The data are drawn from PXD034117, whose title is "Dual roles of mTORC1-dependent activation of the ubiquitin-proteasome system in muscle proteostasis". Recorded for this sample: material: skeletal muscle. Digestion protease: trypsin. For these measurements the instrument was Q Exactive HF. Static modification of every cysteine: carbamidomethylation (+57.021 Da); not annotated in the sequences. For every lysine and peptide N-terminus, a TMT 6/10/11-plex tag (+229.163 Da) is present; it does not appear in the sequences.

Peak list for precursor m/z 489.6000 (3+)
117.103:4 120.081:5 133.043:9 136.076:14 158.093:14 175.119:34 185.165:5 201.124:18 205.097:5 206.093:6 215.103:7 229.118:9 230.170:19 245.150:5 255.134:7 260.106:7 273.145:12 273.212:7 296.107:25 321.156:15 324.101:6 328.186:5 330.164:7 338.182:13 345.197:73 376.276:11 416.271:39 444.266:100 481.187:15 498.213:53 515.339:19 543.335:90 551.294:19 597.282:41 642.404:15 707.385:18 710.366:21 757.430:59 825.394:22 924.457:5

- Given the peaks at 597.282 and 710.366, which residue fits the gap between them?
  That is a gap of 113.084, so it matches leucine or isoleucine (L/I) (residue mass 113.084).

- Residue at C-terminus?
  It is arginine (R).

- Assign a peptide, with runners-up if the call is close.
  DVVVDLVCYR, probability 0.90

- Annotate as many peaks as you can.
  C(cam) immonium = 133.043 | Y immonium = 136.076 | y1-NH3 = 158.093 | y1 = 175.119 | internal-DL-CO = 201.124 | internal-VD = 215.103 | internal-DL = 229.118 | whole tag = 230.170 | internal-VC = 260.106 | internal-CY-CO = 296.107 | y2-NH3 = 321.156 | internal-CY = 324.101 | internal-VDL = 328.186 | y2 = 338.182 | b1 = 345.197 | a2 = 416.271 | b2 = 444.266 | y3-NH3 = 481.187 | y3 = 498.213 | a3 = 515.339 | b3 = 543.335 | y4 = 597.282 | b4 = 642.404 | y5 = 710.366 | b5 = 757.430 | y6 = 825.394 | y7 = 924.457

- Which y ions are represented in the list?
  y1, y2, y3, y4, y5, y6 and y7.

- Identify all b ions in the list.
  b1, b2, b3, b4 and b5.

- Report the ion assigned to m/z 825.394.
  At m/z 825.394: y6, corresponding to the last 6 residues (DLVCYR), charge 1+.